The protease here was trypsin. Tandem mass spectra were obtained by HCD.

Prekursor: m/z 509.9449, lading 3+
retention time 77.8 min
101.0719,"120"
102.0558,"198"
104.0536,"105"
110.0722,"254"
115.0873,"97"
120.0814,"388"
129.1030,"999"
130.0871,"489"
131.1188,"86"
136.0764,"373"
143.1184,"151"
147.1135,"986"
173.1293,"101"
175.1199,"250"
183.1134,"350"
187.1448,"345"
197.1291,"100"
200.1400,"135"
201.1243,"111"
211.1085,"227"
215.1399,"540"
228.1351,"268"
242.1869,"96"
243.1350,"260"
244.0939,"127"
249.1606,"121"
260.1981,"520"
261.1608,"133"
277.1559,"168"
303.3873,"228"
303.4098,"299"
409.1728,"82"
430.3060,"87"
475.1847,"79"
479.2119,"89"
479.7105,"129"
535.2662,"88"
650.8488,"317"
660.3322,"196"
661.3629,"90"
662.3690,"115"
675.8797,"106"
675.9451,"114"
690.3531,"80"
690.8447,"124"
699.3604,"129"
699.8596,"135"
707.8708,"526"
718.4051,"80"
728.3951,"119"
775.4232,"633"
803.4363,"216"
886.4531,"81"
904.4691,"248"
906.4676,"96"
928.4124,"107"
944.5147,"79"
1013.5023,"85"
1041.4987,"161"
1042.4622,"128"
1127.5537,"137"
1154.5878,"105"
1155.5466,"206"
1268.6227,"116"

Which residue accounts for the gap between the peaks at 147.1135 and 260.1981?
Subtraction gives 113.0846, which matches the residue mass of leucine or isoleucine (L/I) (113.0841).

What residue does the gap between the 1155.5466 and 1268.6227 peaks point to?
Gap of 113.0761 observed, consistent with residue mass 113.0841 for leucine or isoleucine (L/I).

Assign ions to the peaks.
y1 147.1135
y2 260.1981
y3²⁺ 187.1448
y4 430.3060
y8 944.5147
y11²⁺ 650.8488
y12²⁺ 707.8708
b2 228.1351
b10 1155.5466
b11 1268.6227
y1-H2O 129.1030
y1-NH3 130.0871
y2-H2O 242.1869
y12-NH3²⁺ 699.3604
b2-NH3 211.1085
a2 200.1400
a10 1127.5537
immonium E 102.0558
y12-NH3²⁺ M+1 699.8596

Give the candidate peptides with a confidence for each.
LNENLDRENGILK, probability 99%